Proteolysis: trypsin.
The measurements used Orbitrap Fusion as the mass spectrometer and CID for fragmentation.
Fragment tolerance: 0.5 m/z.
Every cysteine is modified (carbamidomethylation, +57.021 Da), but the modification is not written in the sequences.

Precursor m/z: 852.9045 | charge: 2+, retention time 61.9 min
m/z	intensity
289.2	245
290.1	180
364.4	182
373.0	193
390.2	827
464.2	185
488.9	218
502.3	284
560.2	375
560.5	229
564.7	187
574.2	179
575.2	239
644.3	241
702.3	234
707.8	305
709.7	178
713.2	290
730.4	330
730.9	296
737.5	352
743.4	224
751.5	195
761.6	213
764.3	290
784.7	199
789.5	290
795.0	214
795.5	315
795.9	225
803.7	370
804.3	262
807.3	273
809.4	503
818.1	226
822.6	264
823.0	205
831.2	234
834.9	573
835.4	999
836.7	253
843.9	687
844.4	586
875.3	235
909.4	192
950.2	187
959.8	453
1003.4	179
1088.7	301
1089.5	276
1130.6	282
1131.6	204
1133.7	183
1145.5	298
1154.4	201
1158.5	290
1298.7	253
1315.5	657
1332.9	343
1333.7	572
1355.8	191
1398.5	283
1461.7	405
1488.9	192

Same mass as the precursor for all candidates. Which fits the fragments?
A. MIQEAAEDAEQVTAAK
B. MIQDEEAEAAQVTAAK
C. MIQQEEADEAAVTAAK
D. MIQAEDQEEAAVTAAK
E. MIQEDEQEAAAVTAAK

Choice E (MIQEDEQEAAAVTAAK).

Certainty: very high
Assignments: 390.2: y4; 843.9: prec-H2O^2; 1315.5: b12; 959.8: y10; 560.2: y6; 1332.9: y13; 1088.7: y11; 1145.5: b10; 730.9: y14^2; 502.3: b4; 1398.5: b13-H2O; 1298.7: b12-NH3; 289.2: y3; 702.3: y8; 1003.4: b8